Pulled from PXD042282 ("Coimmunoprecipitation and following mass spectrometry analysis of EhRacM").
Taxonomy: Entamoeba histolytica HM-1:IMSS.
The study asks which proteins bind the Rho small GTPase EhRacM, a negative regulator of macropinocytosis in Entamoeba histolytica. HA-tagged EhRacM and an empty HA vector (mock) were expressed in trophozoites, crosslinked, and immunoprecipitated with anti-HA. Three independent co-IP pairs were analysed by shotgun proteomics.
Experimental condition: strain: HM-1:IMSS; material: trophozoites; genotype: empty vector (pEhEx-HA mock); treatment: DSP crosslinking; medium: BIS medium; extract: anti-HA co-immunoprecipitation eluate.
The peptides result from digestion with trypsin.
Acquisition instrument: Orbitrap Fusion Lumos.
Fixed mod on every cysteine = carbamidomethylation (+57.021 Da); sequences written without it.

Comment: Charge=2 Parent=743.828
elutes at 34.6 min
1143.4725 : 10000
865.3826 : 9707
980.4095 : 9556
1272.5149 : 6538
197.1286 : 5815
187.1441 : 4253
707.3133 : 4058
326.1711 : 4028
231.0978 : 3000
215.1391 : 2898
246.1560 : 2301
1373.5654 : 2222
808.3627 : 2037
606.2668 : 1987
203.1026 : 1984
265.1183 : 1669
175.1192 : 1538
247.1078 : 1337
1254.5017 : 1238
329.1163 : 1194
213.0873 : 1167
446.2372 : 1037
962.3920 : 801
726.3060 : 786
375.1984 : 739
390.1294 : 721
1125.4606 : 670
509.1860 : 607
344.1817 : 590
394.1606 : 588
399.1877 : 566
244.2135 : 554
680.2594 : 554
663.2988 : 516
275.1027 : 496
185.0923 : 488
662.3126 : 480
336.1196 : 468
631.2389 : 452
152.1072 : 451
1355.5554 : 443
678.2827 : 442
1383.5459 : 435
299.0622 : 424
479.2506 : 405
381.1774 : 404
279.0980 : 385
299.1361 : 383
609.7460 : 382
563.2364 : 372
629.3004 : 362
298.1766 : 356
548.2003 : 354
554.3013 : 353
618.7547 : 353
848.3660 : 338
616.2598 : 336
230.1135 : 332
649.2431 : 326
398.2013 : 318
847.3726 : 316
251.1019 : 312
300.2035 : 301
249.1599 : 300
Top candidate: ITEYDGTTCAEAR
Estimated probability: 0.99
Lower-ranked matches: none found
Modifications: only the fixed ones
Explained intensity: 84%
Bonds covered: 12 of 12
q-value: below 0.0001
Neutral mass: 1485.641 Da
Assignments: 1143.4725 is y10, 865.3826 is y8, 980.4095 is y9, 1272.5149 is y11, 197.1286 is b2-H2O, 187.1441 is a2, 707.3133 is y6, 326.1711 is b3-H2O, 231.0978 is TE internal, 215.1391 is b2, 246.1560 is y2, 1373.5654 is y12, 808.3627 is y7, 606.2668 is y5, 203.1026 is TT internal, 175.1192 is y1, 1254.5017 is y11-H2O, 213.0873 is TE-H2O internal, 446.2372 is y4, 962.3920 is y9-H2O, 375.1984 is y3, 1125.4606 is y10-H2O, 509.1860 is TEYD internal, 344.1817 is b3, 394.1606 is TEY internal, 185.0923 is TT-H2O internal, 336.1196 is YDG internal, 1355.5554 is y12-H2O, 678.2827 is y12-H2O²⁺, 279.0980 is YD internal, 563.2364 is y10-H2O²⁺, 847.3726 is y8-H2O, 251.1019 is YD-CO internal